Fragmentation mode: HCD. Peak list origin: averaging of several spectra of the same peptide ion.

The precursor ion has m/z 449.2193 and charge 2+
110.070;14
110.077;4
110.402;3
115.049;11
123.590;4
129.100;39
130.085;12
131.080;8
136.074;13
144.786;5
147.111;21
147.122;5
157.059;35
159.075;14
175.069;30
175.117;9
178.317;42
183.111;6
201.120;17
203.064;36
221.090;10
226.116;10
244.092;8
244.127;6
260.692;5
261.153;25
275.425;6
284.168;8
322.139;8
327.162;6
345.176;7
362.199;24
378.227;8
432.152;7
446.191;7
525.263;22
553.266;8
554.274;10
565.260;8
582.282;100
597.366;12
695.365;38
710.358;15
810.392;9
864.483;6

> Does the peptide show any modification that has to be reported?
None.

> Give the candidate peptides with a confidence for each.
SDLGYTNK, 99%

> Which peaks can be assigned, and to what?
129.100: y(1)-H2O, 130.085: y(1)-NH3, 136.074: imm Y, 147.111: y(1), 175.069: a(2), 203.064: b(2), 221.090: int. GY, 244.127: y(2)-NH3, 261.153: y(2), 322.139: int. GYT, 345.176: y(3)-NH3, 362.199: y(3), 525.263: y(4), 565.260: y(5)-NH3, 582.282: y(5), 695.365: y(6), 810.392: y(7)